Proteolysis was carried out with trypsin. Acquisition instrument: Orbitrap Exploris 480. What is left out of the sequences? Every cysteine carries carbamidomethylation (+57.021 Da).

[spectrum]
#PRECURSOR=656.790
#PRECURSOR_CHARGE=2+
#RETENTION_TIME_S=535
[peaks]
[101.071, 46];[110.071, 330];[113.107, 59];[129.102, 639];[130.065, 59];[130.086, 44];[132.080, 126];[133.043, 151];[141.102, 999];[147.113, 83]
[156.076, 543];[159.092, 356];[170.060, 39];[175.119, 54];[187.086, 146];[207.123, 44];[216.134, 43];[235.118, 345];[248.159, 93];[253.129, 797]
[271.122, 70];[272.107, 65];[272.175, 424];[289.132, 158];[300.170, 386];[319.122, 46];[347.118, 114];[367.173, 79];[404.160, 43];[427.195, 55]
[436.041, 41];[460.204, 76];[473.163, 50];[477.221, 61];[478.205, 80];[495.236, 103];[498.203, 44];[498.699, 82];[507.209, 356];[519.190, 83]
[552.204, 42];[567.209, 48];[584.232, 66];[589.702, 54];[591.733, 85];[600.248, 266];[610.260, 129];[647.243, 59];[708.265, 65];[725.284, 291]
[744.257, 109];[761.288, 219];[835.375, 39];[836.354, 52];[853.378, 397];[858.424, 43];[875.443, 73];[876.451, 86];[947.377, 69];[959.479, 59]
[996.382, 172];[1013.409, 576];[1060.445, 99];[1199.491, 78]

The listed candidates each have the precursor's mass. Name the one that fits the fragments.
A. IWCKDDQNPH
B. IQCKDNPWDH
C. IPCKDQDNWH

It's A: IWCKDDQNPH.

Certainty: very high
Matched peaks:
101.071 imm Q
110.071 imm H
133.043 imm C(cam)
156.076 y1
159.092 imm W
235.118 y2-H2O
253.129 y2
272.175 a2
289.132 internal-CK
300.170 b2
319.122 internal-WC-CO
347.118 internal-WC
367.173 y3
404.160 internal-CKD
427.195 y7 2+
460.204 b3
473.163 internal-DDQN
477.221 y4-H2O
478.205 y4-NH3
495.236 y4
498.203 y8-H2O 2+
498.699 y8-NH3 2+
507.209 y8 2+
519.190 internal-CKDD
591.733 y9-NH3 2+
600.248 y9 2+
610.260 y5
708.265 y6-NH3
725.284 y6
835.375 y7-H2O
836.354 y7-NH3
853.378 y7
996.382 y8-NH3
1013.409 y8
1060.445 b8
1199.491 y9